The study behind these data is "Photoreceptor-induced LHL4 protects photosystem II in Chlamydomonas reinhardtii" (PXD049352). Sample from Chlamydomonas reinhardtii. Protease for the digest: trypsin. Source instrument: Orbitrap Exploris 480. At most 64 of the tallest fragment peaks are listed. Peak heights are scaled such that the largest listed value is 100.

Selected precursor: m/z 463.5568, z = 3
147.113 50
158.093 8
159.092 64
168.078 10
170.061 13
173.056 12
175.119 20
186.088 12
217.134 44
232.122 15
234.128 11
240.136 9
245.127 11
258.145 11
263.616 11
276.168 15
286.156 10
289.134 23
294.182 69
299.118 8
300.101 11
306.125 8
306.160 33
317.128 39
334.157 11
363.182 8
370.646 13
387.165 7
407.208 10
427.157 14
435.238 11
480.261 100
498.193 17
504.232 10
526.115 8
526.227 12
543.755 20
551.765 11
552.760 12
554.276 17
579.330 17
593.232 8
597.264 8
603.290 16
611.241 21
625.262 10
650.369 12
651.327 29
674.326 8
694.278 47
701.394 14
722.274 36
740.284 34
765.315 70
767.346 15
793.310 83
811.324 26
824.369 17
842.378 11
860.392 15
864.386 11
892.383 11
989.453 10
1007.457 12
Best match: NGIPFGEAVWFK with an aluminium ion in place of three protons (+23.958 Da) (unlocalised) (0.90)
Neutral mass: 1387.649 Da
Explained peaks: 147.113 -> y1, 159.092 -> W immonium, 217.134 -> PF-CO internal, 232.122 -> y3-NH3^2+, 245.127 -> PF internal, 286.156 -> VW internal, 294.182 -> y2, 306.160 -> WF-CO internal, 334.157 -> WF internal, 480.261 -> y3, 504.232 -> y8^2+, 543.755 -> y9-H2O^2+, 552.760 -> y9^2+, 579.330 -> y4, 625.262 -> PFGE(al)AV internal, 650.369 -> y5, 722.274 -> b7-NH3, 793.310 -> b8-NH3, 842.378 -> y7-H2O, 860.392 -> y7, 892.383 -> b9-NH3, 989.453 -> y8-H2O, 1007.457 -> y8